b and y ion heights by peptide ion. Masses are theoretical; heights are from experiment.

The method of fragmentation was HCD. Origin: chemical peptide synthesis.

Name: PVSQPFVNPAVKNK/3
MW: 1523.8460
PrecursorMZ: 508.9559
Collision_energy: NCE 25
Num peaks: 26
147.11 89 y(1)+
197.13 293 b(2)+
261.16 67 y(2)+
280.18 6 y(5)++
284.16 92 b(3)+
328.71 613 y(6)++
385.73 278 y(7)++
389.25 92 y(3)+
412.22 459 b(4)+
435.26 60 y(8)++
488.32 205 y(4)+
557.32 887 y(10)++
559.36 120 y(5)+
621.35 46 y(11)++
656.34 481 b(6)+
656.41 884 y(6)+
664.87 999 y(12)++
689.88 18 b(13)++
714.40 248 y(13)++
755.41 233 b(7)+
770.45 361 y(7)+
869.45 145 b(8)+
869.52 101 y(8)+
1016.59 15 y(9)+
1037.54 9 b(10)+
1113.64 140 y(10)+

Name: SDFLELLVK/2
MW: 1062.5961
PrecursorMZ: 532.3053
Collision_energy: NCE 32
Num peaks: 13
147.11 286 y(1)+
203.07 642 b(2)+
246.18 304 y(2)+
350.13 319 b(3)+
359.27 191 y(3)+
431.28 126 y(7)++
472.35 304 y(4)+
592.26 45 b(5)+
601.39 999 y(5)+
705.35 41 b(6)+
714.48 925 y(6)+
861.54 804 y(7)+
976.57 141 y(8)+

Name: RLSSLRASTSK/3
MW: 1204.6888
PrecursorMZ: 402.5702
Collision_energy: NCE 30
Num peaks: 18
147.11 427 y(1)+
234.14 140 y(2)+
270.19 24 b(2)+
335.19 26 y(3)+
357.22 165 b(3)+
381.73 12 y(7)++
392.74 53 b(7)++
436.26 183 b(8)++
444.26 156 b(4)+
468.76 57 y(9)++
486.78 523 b(9)++
493.26 104 y(5)+
525.30 53 y(10)++
530.30 999 b(10)++
557.34 51 b(5)+
649.36 7 y(6)+
936.51 22 y(9)+
1049.59 7 y(10)+

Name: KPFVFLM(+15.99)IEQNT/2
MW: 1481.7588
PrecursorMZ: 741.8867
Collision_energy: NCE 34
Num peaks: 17
120.07 285 y(1)+
226.15 480 b(2)+
234.11 622 y(2)+
362.17 195 y(3)+
366.73 86 b(6)++
373.22 370 b(3)+
440.24 596 b(7)++
472.29 864 b(4)+
496.79 67 b(8)++
561.31 82 b(9)++
619.36 508 b(5)+
625.34 26 b(10)++
732.44 958 b(6)+
879.48 999 b(7)+
992.56 495 b(8)+
1121.61 489 b(9)+
1249.66 161 b(10)+

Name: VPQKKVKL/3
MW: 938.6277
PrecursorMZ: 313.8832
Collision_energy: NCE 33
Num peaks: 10
132.10 320 y(1)+
260.20 859 y(2)+
291.19 48 b(5)++
359.27 336 y(3)+
372.26 36 y(6)++
420.79 999 y(7)++
487.36 466 y(4)+
581.38 335 b(5)+
615.46 747 y(5)+
743.51 314 y(6)+

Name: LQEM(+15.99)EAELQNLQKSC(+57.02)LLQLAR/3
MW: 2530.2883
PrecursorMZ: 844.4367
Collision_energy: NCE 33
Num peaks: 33
175.12 198 y(1)+
242.15 999 b(2)+
246.16 186 y(2)+
359.24 222 y(3)+
371.19 281 b(3)+
487.30 287 y(4)+
518.23 48 b(4)+
544.82 145 y(9)++
600.38 240 y(5)+
608.85 35 y(10)++
647.27 41 b(5)+
665.39 64 y(11)++
713.47 141 y(6)+
718.31 55 b(6)+
722.41 172 y(12)++
786.44 152 y(13)++
842.98 334 y(14)++
847.35 65 b(7)+
873.50 257 y(7)+
907.50 268 y(15)++
943.02 307 y(16)++
960.53 809 y(8)+
1007.54 252 y(17)++
1081.06 135 y(18)++
1088.62 438 y(9)+
1145.58 254 y(19)++
1209.61 14 y(20)++
1216.68 377 y(10)+
1329.77 150 y(11)+
1443.81 219 y(12)+
1571.87 106 y(13)+
1684.95 42 y(14)+
1814.00 17 y(15)+